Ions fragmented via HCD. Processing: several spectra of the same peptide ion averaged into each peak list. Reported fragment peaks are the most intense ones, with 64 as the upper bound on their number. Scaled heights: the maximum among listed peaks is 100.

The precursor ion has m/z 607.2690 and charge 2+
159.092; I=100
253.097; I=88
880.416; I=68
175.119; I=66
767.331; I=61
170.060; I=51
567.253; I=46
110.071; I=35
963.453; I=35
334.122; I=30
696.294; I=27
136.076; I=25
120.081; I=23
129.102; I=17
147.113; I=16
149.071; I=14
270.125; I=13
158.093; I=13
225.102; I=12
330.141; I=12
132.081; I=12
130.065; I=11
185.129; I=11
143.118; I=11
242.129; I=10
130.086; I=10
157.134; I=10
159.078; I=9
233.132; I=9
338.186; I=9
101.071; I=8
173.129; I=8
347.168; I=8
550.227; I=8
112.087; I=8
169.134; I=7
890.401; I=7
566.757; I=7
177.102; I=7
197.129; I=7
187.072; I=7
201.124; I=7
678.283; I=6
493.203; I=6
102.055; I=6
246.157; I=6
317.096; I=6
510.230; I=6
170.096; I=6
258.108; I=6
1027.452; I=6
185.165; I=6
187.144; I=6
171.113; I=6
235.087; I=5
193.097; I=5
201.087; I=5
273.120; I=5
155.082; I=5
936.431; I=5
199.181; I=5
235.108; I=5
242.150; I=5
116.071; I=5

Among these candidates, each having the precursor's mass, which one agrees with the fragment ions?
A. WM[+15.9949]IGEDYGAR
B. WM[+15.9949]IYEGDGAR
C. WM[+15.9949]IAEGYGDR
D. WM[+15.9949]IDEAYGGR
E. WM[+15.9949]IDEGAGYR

Chosen: C (WM[+15.9949]IAEGYGDR). Matched b and y ion counts: 6 for A, 6 for B, 9 for C, 5 for D and 6 for E.

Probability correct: 99%
Assignments: immonium E 102.055, immonium R-NH3 112.087, immonium Y 136.076, IA-CO internal 157.134, y1-NH3 158.093, EG-CO internal 159.078, immonium W 159.092, y1 175.119, IA internal 185.129, EG internal 187.072, AE internal 201.087, AEG internal 258.108, b2-CH4SO 270.125, y2-NH3 273.120, y3-NH3 330.141, b2 334.122, y3 347.168, y4-NH3 493.203, y4 510.230, y5-NH3 550.227, y5 567.253, y6-H2O 678.283, y6 696.294, y7 767.331, y8 880.416, y9-CH4SO 963.453, y9 1027.452